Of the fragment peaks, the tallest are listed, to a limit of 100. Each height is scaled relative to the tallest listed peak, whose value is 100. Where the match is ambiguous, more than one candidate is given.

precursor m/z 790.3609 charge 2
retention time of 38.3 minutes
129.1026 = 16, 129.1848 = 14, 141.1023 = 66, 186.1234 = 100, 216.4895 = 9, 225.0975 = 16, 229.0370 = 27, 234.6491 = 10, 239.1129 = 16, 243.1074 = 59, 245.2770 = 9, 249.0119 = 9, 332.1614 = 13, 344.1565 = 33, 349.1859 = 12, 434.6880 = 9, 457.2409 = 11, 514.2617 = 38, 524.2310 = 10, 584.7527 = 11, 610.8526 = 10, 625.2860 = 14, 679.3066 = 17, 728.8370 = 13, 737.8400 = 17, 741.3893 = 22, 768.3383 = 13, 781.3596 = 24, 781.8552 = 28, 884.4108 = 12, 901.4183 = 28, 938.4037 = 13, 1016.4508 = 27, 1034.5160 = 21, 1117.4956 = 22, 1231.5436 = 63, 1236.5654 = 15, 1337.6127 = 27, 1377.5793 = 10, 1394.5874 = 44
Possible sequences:
  (+57.02)-KYNTDC(+57.02)VQGLTHS: 85%
PTMs: carbamidomethylation on the N-terminus and carbamidomethylation on C6
Calculated monoisotopic mass: 1578.7097 Da
Protein match: Sodium/potassium-transporting ATPase subunit alpha-3 (ATP1A3, P13637)
Neutral mass: 1578.707 Da
Fragment ions: 186.1234: b1; 225.0975: y2-H2O; 239.1129: internal TH; 243.1074: y2; 332.1614: b2-NH3; 344.1565: y3; 349.1859: b2; 457.2409: y4; 514.2617: y5; 679.3066: b5; 728.8370: b12-H2O++; 737.8400: b12++; 741.3893: y7; 781.3596: prec-H2O++; 781.8552: prec-NH3++; 901.4183: y8; 938.4037: b7; 1016.4508: y9; 1117.4956: y10; 1231.5436: y11; 1236.5654: b10; 1337.6127: b11; 1377.5793: y12-NH3; 1394.5874: y12

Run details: The biological source of the sample is Homo sapiens. The sample: material: frontal cortex; clinical group: Alzheimer's disease. Peptides were generated by digestion with Lys-N. Acquisition: HCD on Orbitrap Eclipse.